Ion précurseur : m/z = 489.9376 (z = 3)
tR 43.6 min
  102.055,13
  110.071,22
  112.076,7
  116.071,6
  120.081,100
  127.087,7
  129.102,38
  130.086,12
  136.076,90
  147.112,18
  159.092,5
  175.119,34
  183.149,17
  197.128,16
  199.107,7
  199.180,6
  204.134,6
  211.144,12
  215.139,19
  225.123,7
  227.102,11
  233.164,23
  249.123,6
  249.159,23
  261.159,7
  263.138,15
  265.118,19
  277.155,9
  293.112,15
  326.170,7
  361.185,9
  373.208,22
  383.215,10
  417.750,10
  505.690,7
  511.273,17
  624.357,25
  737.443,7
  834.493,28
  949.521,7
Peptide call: IYEIDPLLQAHR, probability 99%
PTMs: none
Chemical formula: C67H106N18O19
Calculated monoisotopic mass: 1466.7882 Da
Share of listed intensity explained: 42%
Backbone bonds with an ion: 8 of 11
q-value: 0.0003
Precursor neutral mass: 1466.791 Da
Order not shown by the fragments: I1-Y2, E3-I4, A10-H11
Annotated peaks:
  102.055,13 imm(E)
  110.071,22 imm(H)
  112.076,7 unassigned
  116.071,6 unassigned
  120.081,100 unassigned
  127.087,7 unassigned
  129.102,38 unassigned
  130.086,12 unassigned
  136.076,90 imm(Y)
  147.112,18 unassigned
  159.092,5 unassigned
  175.119,34 y1
  183.149,17 unassigned
  197.128,16 unassigned
  199.107,7 unassigned
  199.180,6 unassigned
  204.134,6 unassigned
  211.144,12 unassigned
  215.139,19 unassigned
  225.123,7 unassigned
  227.102,11 unassigned
  233.164,23 unassigned
  249.123,6 unassigned
  249.159,23 a2
  261.159,7 unassigned
  263.138,15 unassigned
  265.118,19 unassigned
  277.155,9 b2
  293.112,15 unassigned
  326.170,7 int IDP
  361.185,9 unassigned
  373.208,22 unassigned
  383.215,10 y3
  417.750,10 y7++
  505.690,7 unassigned
  511.273,17 y4
  624.357,25 y5
  737.443,7 y6
  834.493,28 y7
  949.521,7 y8

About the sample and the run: Proteins were proteolysed with trypsin. These are HCD spectra.